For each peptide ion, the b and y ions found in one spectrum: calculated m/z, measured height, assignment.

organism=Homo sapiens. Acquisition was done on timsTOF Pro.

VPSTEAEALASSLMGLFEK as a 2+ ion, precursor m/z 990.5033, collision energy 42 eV
[276.155]=58.01 <y2+>
[284.160]=43.21 <b3+>
[385.208]=62.94 <b4+>
[423.224]=40.11 <y3+>
[514.251]=100.00 <b5+>
[536.308]=43.82 <y4+>
[585.288]=72.85 <b6+>
[593.329]=84.57 <y5+>
[714.330]=30.86 <b7+>
[724.370]=72.22 <y6+>
[785.368]=42.60 <b8+>
[837.454]=50.63 <y7+>
[898.452]=24.69 <b9+>
[924.486]=24.07 <y8+>
[969.489]=41.36 <b10+>
[1011.518]=36.43 <y9+>
[1056.521]=40.11 <b11+>
[1082.555]=32.71 <y10+>
[1195.639]=15.43 <y11+>
[1266.676]=37.65 <y12+>
[1395.719]=35.18 <y13+>
[1595.799]=36.43 <y15+>

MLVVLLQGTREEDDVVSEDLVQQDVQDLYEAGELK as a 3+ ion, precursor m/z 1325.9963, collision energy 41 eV
[443.269]=31.01 <b4+>
[446.261]=100.00 <y4+>
[646.341]=63.92 <y6+>
[818.397]=99.37 <y14++>
[1037.515]=39.87 <y9+>
[1046.508]=32.91 <y18++>
[1090.024]=46.83 <y19++>
[1121.567]=17.72 <b20++>
[1165.573]=24.68 <y10+>
[1171.101]=29.74 <b21++>

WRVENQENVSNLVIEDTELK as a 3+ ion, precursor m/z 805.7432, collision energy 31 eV
[260.197]=36.11 <y2+>
[343.174]=51.76 <b5++>
[424.224]=47.61 <y7++>
[442.256]=40.89 <b3+>
[473.758]=44.09 <y8++>
[490.287]=23.65 <y4+>
[528.747]=78.27 <b8++>
[530.300]=27.47 <y9++>
[571.299]=33.23 <b4+>
[578.281]=52.39 <b9++>
[587.322]=45.68 <y10++>
[605.314]=18.21 <y5+>
[621.797]=25.88 <b10++>
[630.838]=27.15 <y11++>
[678.818]=77.29 <b11++>
[680.372]=27.81 <y12++>
[685.342]=25.56 <b5+>
[734.357]=16.61 <y6+>
[735.360]=74.76 <b12++>
[737.393]=29.39 <y13++>
[784.894]=61.33 <b13++>
[813.400]=29.08 <b6+>
[841.436]=24.28 <b14++>
[847.441]=100.00 <y7+>
[905.958]=24.28 <b15++>
[922.965]=27.81 <y16++>
[942.443]=11.18 <b7+>
[946.509]=77.00 <y8+>
[963.471]=19.81 <b16++>
[1056.486]=29.71 <b8+>
[1059.593]=17.25 <y9+>
[1078.516]=24.91 <b18++>
[1155.554]=9.58 <b9+>
[1173.636]=16.93 <y10+>
[1242.586]=2.87 <b10+>
[1260.668]=17.57 <y11+>
[1356.629]=17.57 <b11+>